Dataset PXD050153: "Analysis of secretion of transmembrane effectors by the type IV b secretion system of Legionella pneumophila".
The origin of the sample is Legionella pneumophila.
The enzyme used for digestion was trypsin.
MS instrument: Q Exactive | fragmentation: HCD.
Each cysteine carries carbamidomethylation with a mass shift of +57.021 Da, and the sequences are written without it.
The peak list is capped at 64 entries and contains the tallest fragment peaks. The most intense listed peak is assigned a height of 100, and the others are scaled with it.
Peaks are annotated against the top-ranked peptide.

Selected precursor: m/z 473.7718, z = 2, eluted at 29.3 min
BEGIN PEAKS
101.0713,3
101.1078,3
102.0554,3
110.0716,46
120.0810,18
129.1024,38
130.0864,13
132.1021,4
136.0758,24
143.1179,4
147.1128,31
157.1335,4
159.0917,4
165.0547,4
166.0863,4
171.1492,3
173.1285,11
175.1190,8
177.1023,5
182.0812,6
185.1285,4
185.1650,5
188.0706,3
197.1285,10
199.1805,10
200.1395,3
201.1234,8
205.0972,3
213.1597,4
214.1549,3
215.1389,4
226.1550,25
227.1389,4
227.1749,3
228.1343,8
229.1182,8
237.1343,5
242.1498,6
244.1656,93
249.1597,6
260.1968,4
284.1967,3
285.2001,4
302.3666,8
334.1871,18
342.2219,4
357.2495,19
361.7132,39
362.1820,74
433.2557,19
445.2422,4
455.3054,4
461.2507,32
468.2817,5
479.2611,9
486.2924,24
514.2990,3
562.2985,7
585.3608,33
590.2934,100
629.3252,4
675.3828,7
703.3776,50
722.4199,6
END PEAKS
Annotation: 147.1128: y1 +K | 244.1656: y2 +P | 357.2495: y3 +L | 486.2924: y4 +E | 585.3608: y5 +V | 722.4199: y6 +H | 361.7132: y6²⁺ | 362.1820: b3 +(-17.03)-QLH | 461.2507: b4 +V | 590.2934: b5 +E | 703.3776: b6 +L | 129.1024: y1-H2O | 130.0864: y1-NH3 | 226.1550: y2-H2O | 227.1389: y2-NH3 | 468.2817: y4-H2O | 197.1285: a2 | 334.1871: a3 | 433.2557: a4 | 562.2985: a5 | 675.3828: a6 | 201.1234: int(VE-CO) | 229.1182: int(VE) | 237.1343: int(HV) | 479.2611: int(LHVE) | 101.0713: immonium Q | 101.1078: immonium K | 102.0554: immonium E | 110.0716: immonium H
Best hit: (-17.03)-QLHVELPK [99%]
PTMs: cyclisation to pyroglutamate on the N-terminus; Formula: C44H71N11O12; Bonds covered: 6 of 7; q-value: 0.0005; Neutral mass: 945.529 Da; Residues whose order the peaks leave open: Q1-L2